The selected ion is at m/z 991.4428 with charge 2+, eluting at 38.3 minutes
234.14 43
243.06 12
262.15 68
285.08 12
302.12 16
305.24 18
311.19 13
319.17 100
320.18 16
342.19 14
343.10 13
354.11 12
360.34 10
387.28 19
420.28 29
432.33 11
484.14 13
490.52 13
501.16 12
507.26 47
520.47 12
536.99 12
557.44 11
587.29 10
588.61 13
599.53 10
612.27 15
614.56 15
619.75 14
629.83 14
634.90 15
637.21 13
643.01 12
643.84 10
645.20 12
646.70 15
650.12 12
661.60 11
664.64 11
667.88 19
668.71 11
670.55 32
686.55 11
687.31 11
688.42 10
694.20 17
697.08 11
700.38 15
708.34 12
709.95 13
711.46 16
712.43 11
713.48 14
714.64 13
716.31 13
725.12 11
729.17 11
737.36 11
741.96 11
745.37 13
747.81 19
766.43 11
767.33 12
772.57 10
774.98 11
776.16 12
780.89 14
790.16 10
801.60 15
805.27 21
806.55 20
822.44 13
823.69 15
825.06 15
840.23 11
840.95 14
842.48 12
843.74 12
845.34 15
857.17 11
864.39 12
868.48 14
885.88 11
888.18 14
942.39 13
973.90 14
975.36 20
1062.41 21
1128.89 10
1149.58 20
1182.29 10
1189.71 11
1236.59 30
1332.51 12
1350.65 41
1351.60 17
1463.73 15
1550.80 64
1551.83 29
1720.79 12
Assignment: NFGISLNSSSSSMYSN(deam)GTK
Reliability: 0.98
Chemical formula: C82H128N22O33S
Calculated monoisotopic mass: 1980.8735 Da
From protein: NLP/P60 protein (Ccel_1956, B8I3G1)
Residues: 212-230
Residues whose order the peaks leave open: N1-F2, S11-M13, G17-K19
Fragment matches:
* 234.14 = a2
* 262.15 = b2
* 302.12 = b3-NH3
* 305.24 = y3
* 319.17 = b3
* 420.28 = y4
* 432.33 = b4
* 507.26 = y5
* 670.55 = y6
* 975.36 = y9
* 1062.41 = y10
* 1149.58 = y11
* 1236.59 = y12
* 1350.65 = y13
* 1351.60 = y13 iso1
* 1463.73 = y14
* 1550.80 = y15
* 1551.83 = y15 iso1
* 1720.79 = y17

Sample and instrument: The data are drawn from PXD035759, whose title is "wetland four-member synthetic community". Sample details: organism: Ruminiclostridium cellulolyticum + Desulfovibrio vulgaris + Methanospirillum hungatei + Methanosaeta concilii; strain: H10 + Hildenborough + JF-1 + GP6; material: cells (quad-culture cell pellet); medium: modified VM medium with 10 g/L cellulose. Proteolysis: trypsin. Spectra were recorded on LTQ Orbitrap Elite using HCD fragmentation. Fragments were measured at unit resolution, so match them within 0.5 m/z.